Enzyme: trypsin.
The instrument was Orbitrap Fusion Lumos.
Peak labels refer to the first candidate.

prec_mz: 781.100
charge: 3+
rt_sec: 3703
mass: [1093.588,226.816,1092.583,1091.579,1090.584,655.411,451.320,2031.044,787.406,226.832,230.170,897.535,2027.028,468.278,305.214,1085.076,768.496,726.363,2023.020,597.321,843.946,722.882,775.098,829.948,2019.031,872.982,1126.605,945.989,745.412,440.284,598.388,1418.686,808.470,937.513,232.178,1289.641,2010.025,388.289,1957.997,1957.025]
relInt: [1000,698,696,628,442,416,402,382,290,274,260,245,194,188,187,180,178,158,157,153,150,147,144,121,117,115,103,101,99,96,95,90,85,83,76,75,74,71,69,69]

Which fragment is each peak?
655.41,y3
451.32,y1
787.41,b8++
897.54,y5
468.28,b1
305.21,cleaved tag
768.50,y4
726.36,b3
597.32,b2
843.95,b9++
722.88,b7++
775.10,parent-H2O+++
872.98,y10++
1126.61,y7
945.99,b11++
440.28,a1
598.39,y2
808.47,y9++
937.51,y11++

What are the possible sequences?
(tmtpro)-YEEGK(tmtpro)NDELGFK(tmtpro) - 99%

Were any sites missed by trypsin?
The sequence shows 1: after K5.

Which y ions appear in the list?
y1, y2, y3, y4, y5, y7, y9, y10 and y11.

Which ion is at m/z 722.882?
m/z 722.882: b7++, the first 7 residues (YEEGKND), charge 2+.

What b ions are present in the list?
b1, b2, b3, b7, b8, b9 and b11.